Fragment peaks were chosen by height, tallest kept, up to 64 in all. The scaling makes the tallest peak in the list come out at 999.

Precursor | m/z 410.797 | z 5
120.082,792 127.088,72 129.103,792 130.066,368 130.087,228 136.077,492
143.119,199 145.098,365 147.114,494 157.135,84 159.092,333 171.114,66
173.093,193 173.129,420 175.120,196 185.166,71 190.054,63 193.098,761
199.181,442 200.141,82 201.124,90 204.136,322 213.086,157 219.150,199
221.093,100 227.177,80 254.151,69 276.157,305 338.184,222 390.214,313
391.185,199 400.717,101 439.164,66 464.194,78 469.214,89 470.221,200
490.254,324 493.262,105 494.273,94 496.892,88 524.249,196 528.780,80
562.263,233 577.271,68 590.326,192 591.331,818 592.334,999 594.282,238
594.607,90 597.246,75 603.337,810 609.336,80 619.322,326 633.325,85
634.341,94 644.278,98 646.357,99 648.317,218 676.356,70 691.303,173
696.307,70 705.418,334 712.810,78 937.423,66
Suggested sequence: ATPDKIHGC[+57.0215]ELHEGDWGK, 99%
Elemental formula: C88H132N26O29S
Theoretical neutral mass: 2048.9374 Da
Intensity explained: 32%
Bonds covered: 9 of 17
Assigned peaks:
int. PDKIH 591.331
y1-H2O 129.103
y1 147.114
a2 145.098
Imm-W 159.092
y2 204.136
y3 390.214
y15(3+) 594.282
y5 562.263
y1-NH3 130.087
b2 173.093
y6 691.303
y11(2+) 644.278
int. DKIH 494.273
b6-NH3 609.336
y12(2+) 712.810

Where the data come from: The sample comes from Arabidopsis thaliana. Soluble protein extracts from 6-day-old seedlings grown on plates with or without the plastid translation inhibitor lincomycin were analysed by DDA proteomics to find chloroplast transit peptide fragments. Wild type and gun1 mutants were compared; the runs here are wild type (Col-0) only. Experimental condition: strain: Col-0; genotype: wild type; material: seedlings (cotyledons); treatment: lincomycin; time: 6 days after sowing; extract: soluble protein fraction. Protein cleavage by trypsin. Note that the instrument was Q Exactive.